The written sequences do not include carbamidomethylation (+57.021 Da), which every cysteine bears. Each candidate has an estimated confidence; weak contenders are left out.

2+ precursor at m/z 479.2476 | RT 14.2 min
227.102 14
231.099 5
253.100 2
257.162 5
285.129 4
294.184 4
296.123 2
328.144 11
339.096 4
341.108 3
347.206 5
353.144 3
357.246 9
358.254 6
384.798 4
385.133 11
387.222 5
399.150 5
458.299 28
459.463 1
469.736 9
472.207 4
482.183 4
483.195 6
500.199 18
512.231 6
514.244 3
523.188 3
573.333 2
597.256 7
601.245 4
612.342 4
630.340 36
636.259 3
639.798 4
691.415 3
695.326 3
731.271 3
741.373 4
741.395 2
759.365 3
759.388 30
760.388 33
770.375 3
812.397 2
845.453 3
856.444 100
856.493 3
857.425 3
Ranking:
1) TPEGDTPIK (confidence 99%)
Modified residues: none | Elemental formula: C41H68N10O16 | Monoisotopic mass: 956.4815 Da | Share of listed intensity explained: 62% | Bond coverage: 6 of 8 | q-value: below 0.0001 | Protein match: Energy-dependent translational throttle protein EttA (ettA, A0A1M5SNN9) | Protein positions: 162-170 | Taxon: Flavobacterium johnsoniae
Assigned peaks: internal PE at 227.102 | b3+ at 328.144 | y3+ at 357.246 | internal PEGD at 399.150 | y4+ at 458.299 | a5+ at 472.207 | b5-H2O+ at 482.183 | b5+ at 500.199 | y5+ at 573.333 | b6+ at 601.245 | y6-H2O+ at 612.342 | y6+ at 630.340 | y7-H2O+ at 741.373 | y7+ at 759.388 | y8+ at 856.444

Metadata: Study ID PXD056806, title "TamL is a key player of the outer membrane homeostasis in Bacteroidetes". Taxon: Flavobacterium johnsoniae. Recorded for this sample: medium: CYE medium. Protein digestion was performed with trypsin. Mass spectrometer used: timsTOF Pro.